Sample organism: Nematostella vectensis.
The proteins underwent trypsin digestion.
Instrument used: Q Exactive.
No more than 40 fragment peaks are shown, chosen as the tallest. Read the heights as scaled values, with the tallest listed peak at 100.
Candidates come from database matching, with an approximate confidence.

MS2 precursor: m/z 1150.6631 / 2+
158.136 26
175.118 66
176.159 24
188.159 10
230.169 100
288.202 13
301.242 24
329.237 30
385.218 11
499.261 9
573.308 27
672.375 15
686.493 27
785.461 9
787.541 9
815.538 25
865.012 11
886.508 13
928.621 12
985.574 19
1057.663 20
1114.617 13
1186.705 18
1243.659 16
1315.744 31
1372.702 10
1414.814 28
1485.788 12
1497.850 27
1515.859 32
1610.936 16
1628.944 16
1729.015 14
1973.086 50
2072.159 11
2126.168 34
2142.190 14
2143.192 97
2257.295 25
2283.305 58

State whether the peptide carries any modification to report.
Yes. Reportable: a TMT 6/10/11-plex tag on the N-terminus and a TMT 6/10/11-plex tag on K2.

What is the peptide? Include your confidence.
(tmt)-VK(tmt)ELEEEVTLVGNNLR
Confidence in the match: 99%
Other candidates: none

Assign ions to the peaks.
230.169 is whole tag, 175.118 is y1, 1515.859 is b9, 1315.744 is b7, 329.237 is b1, 1414.814 is b8, 1497.850 is b9-H2O, 686.493 is b2, 573.308 is y5, 815.538 is b3, 301.242 is a1, 1057.663 is b5, 985.574 is y9, 1186.705 is b6, 1243.659 is y11, 1610.936 is b10-H2O, 1628.944 is b10, 672.375 is y6, 1114.617 is y10, 288.202 is y2, 886.508 is y8, 928.621 is b4, 1485.788 is y13, 385.218 is y3-NH3, 1372.702 is y12, 787.541 is a3, 785.461 is y7, 499.261 is y4-NH3